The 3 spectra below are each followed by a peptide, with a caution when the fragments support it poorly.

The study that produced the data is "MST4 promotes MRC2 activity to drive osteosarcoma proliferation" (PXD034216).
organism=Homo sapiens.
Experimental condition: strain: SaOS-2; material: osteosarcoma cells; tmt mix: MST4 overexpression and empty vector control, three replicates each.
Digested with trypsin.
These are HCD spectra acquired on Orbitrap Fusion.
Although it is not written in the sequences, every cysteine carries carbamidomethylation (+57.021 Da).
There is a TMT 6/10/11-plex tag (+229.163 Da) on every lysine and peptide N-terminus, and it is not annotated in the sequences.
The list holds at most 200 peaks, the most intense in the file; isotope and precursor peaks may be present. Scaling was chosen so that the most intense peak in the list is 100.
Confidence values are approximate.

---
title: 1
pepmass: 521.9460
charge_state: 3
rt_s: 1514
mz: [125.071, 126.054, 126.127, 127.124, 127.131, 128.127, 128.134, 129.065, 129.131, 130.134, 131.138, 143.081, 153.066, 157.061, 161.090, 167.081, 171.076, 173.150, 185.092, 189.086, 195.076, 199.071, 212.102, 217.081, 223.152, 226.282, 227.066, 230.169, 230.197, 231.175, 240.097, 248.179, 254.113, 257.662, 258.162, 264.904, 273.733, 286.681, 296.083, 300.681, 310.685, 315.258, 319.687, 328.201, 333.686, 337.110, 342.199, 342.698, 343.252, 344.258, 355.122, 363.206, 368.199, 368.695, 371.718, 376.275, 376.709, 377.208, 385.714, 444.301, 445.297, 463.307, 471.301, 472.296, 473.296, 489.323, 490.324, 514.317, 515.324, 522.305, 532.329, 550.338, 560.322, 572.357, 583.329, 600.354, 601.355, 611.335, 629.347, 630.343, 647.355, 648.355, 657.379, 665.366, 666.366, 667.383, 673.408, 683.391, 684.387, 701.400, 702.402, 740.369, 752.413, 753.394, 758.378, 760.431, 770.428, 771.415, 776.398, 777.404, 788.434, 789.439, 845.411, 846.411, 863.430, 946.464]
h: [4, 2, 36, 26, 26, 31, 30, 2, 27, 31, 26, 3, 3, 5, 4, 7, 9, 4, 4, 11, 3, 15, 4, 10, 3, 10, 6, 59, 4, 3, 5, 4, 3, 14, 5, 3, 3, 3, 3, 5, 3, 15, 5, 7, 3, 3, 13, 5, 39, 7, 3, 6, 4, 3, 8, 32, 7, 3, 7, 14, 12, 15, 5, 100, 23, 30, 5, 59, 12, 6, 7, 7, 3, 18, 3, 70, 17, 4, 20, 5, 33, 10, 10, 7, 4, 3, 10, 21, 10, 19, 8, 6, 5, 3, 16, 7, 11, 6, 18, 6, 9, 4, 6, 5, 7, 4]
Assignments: no assignments
Candidates, best first: unknown

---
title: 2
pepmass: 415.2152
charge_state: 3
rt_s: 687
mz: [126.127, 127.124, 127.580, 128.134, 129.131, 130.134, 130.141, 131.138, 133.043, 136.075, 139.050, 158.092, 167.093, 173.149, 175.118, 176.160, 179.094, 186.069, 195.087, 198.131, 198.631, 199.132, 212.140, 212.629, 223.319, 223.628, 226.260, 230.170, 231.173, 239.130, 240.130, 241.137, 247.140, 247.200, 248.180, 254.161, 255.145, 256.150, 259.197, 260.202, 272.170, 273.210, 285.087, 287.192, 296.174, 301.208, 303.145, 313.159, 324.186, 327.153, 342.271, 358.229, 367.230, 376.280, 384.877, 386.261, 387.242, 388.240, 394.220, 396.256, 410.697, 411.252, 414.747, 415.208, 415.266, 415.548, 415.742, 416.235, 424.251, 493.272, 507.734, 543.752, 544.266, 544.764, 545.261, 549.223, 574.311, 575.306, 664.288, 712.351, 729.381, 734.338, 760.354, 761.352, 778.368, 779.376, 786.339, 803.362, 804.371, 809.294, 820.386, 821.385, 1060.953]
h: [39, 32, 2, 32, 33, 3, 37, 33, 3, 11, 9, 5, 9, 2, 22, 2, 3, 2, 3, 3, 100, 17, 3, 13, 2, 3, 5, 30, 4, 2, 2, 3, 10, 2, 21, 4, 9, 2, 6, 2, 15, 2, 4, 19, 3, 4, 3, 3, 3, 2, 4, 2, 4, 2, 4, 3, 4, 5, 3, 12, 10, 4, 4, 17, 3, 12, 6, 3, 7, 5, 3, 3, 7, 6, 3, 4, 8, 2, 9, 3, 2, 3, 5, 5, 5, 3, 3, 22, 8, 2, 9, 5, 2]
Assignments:
175.118	y1
272.170	y2
296.174	y4++
820.386	y6
410.697	y6++
287.192	b1
424.251	b2
212.629	b2++
493.272	b3
247.140	b3++
327.153	b4++
158.092	y1-NH3
254.161	y2-H2O
255.145	y2-NH3
411.252	y3-NH3
574.311	y4-NH3
734.338	y5-NH3
803.362	y6-NH3
259.197	a1
396.256	a2
549.223	internal S[Dehydrated]CYR
133.043	C(cam) immonium
136.075	Y immonium
230.170	tag ion
126.127	reporter
127.124	reporter
128.134	reporter
129.131	reporter
130.134	reporter
130.141	reporter
131.138	reporter
231.173	tag ion 13C
256.150	y2-NH3 13C
260.202	a1 13C
804.371	y6-NH3 13C
821.385	y6 13C
Candidates, best first:
* GHS[Dehydrated]CYRPR: probable, 90%
Mods: dehydration on S3 | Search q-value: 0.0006

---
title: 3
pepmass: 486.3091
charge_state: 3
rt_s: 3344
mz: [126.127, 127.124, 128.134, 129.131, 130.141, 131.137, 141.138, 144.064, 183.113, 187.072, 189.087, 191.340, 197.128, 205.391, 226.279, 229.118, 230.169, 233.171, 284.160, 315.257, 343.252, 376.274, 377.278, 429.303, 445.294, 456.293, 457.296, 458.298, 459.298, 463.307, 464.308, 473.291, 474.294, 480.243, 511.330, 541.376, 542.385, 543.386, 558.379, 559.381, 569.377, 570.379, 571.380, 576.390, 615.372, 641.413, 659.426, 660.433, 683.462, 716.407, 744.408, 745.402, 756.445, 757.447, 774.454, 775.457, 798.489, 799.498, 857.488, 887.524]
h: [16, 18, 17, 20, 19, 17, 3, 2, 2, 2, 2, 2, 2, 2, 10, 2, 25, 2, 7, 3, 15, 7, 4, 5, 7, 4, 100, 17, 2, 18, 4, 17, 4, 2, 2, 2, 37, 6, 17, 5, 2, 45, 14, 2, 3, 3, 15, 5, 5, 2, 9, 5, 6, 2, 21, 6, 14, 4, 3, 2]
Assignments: no assignments
Candidates, best first: unknown